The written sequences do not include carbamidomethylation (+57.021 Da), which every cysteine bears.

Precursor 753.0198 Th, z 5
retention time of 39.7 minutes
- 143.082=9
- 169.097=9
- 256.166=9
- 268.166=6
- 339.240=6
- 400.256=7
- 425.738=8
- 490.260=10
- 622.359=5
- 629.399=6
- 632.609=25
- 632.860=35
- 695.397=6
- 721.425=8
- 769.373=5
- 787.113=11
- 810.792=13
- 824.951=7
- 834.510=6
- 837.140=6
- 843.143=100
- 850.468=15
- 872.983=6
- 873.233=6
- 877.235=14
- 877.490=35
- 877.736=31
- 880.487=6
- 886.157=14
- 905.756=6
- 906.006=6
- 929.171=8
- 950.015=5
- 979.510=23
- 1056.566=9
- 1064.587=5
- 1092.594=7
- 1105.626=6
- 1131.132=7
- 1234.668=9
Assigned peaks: 843.143 (y24 3+); 886.157 (y25 3+); 810.792 (y23 3+); 787.113 (y22 3+); 1234.668 (b11); 256.166 (b2); 1056.566 (y30 3+); 143.082 (b1); 929.171 (y26 3+); 400.256 (y4); 268.166 (int. PAV); 1105.626 (b10); 339.240 (int. PIK); 629.399 (y6); 622.359 (int. PIKPAD)
Suggested sequence: (+43.01)-VLPIKPADVEEPAVPQTPRVASIQGRPQDTKPGVK
Certainty: 35%
Measured neutral mass: 3760.063 Da

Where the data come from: Organisms in this study: Homo sapiens and Mus musculus. Sample conditions: genotype: JMJD5 catalytically dead mutant. The peptides result from digestion with trypsin. Fragmentation: HCD; instrument: Orbitrap Fusion Lumos.